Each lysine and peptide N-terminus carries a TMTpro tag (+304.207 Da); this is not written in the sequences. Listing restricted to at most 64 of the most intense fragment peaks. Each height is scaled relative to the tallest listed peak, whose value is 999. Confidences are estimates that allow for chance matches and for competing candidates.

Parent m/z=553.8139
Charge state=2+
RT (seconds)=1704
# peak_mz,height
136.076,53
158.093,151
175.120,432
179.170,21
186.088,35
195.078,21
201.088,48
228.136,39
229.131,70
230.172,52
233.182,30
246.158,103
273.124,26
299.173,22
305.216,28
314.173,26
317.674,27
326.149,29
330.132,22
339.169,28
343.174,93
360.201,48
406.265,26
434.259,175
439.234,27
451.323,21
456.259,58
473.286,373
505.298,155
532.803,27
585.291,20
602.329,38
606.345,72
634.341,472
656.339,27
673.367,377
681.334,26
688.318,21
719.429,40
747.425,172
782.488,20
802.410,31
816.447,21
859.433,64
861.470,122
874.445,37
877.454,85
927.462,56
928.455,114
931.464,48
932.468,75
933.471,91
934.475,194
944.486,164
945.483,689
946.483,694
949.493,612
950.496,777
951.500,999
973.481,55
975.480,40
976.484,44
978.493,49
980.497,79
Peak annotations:
* 175.120 = y1+ +R
* 246.158 = y2+ +A
* 360.201 = y3+ +N
* 473.286 = y4+ +L
* 602.329 = y5+ +E
* 673.367 = y6+ +A
* 434.259 = b1+ +E
* 505.298 = b2+ +A
* 634.341 = b3+ +E
* 747.425 = b4+ +L
* 861.470 = b5+ +N
* 158.093 = y1-NH3+
* 229.131 = y2-NH3+
* 343.174 = y3-NH3+
* 456.259 = y4-NH3+
* 656.339 = y6-NH3+
* 406.265 = a1+
* 606.345 = a3+
* 719.429 = a4+
* 299.173 = internal LNA
* 314.173 = internal AEL
* 305.216 = whole tag
Suggested sequence: EAELNAR (prob. 0.99)
Modified residues: only the fixed ones; Chemical formula: C40[13C]7H80N12[15N]2O16; Monoisotopic mass: 1105.6052 Da; Precursor mass error: +7.2 ppm; Order not fixed by the main ion series: none

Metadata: Species of origin: Mus musculus. Conditions of this sample: run type: fraction series; material: hippocampus; fraction: 15. Enzyme used for proteolysis: trypsin. These are HCD spectra acquired on Orbitrap Exploris 480.